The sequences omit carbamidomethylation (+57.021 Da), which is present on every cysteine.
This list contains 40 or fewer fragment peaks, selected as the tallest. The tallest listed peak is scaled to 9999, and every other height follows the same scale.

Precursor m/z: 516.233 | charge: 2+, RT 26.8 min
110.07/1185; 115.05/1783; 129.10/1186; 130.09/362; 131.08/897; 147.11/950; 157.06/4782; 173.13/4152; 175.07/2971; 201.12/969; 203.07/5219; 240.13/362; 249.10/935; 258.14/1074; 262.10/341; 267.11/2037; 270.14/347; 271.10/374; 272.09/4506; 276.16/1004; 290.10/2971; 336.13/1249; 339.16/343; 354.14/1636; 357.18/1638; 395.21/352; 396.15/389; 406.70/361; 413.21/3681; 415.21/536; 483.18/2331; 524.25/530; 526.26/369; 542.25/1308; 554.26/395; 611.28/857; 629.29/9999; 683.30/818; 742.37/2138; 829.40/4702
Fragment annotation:
147.11  y1
276.16  y2
413.21  y3
542.25  y4
629.29  y5
742.37  y6
829.40  y7
415.21  y7^2
203.07  b2
290.10  b3
129.10  y1-H2O
130.09  y1-NH3
258.14  y2-H2O
395.21  y3-H2O
524.25  y4-H2O
611.28  y5-H2O
272.09  b3-H2O
175.07  a2
262.10  a3
173.13  internal SL-CO
201.12  internal SL
249.10  internal EH-H2O
267.11  internal EH
336.13  internal SEH-H2O
354.14  internal SEH
396.15  internal EHE
483.18  internal SEHE
110.07  imm H
Hits: {"SDSLSEHEK": 0.99}
Modified residues: none; Share of listed intensity explained: 83%; Bond coverage: 7 of 8; Protein's organism: Homo sapiens

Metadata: The specimen is from Homo sapiens. Tandem mass spectra were obtained by HCD.